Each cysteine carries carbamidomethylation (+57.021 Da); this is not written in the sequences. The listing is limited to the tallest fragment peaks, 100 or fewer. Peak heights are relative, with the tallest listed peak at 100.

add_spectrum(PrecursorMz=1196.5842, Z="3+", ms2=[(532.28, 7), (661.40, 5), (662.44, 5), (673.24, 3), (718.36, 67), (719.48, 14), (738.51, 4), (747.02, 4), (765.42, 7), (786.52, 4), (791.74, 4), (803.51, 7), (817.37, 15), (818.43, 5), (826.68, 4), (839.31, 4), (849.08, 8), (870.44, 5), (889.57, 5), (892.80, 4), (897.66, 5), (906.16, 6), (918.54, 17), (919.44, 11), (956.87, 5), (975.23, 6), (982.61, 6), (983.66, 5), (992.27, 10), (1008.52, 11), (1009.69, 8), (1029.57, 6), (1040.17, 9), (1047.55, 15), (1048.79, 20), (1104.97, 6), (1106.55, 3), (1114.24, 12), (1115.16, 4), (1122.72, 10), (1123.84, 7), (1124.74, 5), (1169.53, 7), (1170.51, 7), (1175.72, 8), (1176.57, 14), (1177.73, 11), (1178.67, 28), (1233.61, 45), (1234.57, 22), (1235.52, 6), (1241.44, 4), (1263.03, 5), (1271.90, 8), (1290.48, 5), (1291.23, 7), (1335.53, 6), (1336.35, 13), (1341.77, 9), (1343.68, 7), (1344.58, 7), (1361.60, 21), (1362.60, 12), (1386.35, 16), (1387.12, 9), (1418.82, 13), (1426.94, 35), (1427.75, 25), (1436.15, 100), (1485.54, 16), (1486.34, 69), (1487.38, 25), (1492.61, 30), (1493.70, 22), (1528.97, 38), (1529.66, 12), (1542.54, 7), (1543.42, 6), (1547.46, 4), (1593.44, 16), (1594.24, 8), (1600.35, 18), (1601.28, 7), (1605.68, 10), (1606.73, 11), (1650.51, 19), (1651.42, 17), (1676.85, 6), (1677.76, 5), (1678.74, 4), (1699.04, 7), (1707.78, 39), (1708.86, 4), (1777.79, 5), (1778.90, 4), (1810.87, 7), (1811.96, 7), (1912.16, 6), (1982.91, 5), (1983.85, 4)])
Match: not identified
Neutral mass: 3586.731 Da

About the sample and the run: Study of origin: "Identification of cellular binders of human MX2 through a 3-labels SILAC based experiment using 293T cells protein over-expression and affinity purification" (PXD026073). In terms of species, the sample is from Homo sapiens. Sample details: strain: 293T; material: cell lysate; extract: streptavidin affinity purification. Proteins were subjected to digestion with trypsin. Spectra were acquired on LTQ Orbitrap Velos. Expect fragment mass errors of up to 0.5 m/z.